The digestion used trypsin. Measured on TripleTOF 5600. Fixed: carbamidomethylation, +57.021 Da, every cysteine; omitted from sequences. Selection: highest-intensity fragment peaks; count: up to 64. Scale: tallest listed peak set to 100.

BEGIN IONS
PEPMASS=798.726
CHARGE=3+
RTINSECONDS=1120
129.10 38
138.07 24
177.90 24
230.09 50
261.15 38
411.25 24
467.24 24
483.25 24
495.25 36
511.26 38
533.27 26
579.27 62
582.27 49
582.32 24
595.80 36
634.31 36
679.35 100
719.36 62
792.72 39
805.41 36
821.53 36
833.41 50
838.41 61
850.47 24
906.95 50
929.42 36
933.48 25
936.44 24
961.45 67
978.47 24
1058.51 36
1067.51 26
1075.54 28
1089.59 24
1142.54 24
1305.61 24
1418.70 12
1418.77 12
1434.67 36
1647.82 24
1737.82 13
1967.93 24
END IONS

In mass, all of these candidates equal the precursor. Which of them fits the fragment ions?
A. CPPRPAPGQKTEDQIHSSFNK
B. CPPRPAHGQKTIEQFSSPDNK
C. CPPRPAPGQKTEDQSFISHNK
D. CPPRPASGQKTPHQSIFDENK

Option A. Matched b and y ions stand at 12 for A, 3 for B, 8 for C and 3 for D.

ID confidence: 98%
Ion assignments:
* 261.15 = y2
* 495.25 = y4
* 719.36 = y6
* 1075.54 = y9
* 1305.61 = y11
* 679.35 = b6
* 833.41 = b8
* 595.80 = b11(2+)
* 1434.67 = b13
* 838.41 = b15(2+)
* 906.95 = b16(2+)
* 1067.51 = b19(2+)
* 129.10 = y1-H2O
* 1058.51 = y9-NH3
* 933.48 = y17-H2O(2+)
* 230.09 = a2
* 805.41 = a8
* 792.72 = parent-H2O(3+)